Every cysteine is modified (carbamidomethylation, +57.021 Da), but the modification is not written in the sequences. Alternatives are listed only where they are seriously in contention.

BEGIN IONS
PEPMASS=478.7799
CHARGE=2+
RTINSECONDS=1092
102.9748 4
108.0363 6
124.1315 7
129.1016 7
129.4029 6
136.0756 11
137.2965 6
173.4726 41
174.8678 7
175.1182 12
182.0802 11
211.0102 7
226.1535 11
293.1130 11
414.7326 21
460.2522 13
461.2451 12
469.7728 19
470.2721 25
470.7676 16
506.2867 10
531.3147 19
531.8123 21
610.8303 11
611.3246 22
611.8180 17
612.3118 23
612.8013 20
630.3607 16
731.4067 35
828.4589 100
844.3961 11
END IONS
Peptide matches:
#1 KPTGLGIDR: very strong, 99%
Mods: none | Theoretical neutral mass: 955.5451 Da | Mass error: +0.2 ppm | Matched intensity: 45% | Cleavages seen: 5 of 8 | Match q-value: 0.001 | Source protein: Hydroxymethylglutaryl-CoA synthase (hcs1, B6K6Z8) | Location: 240-248 | Species: Schizosaccharomyces japonicus | Residues the ladder does not order: G4-L5, G6-D8
Annotated peaks:
y1	175.1182
y4	460.2522
y6	630.3607
y7	731.4067
y8	828.4589
y8^2	414.7326
b2	226.1535
p-H2O^2	469.7728
p-NH3^2	470.2721

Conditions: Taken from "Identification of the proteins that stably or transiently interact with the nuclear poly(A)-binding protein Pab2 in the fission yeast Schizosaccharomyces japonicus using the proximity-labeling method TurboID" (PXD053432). In terms of species, the sample is from Schizosaccharomyces japonicus. Recorded for this sample: material: vegetative cells; genotype: parental strain (untagged); treatment: no bait (parental control); extract: streptavidin enrichment of biotinylated proteins. The peptides result from digestion with trypsin. Instrument: Orbitrap Fusion; fragmentation: HCD.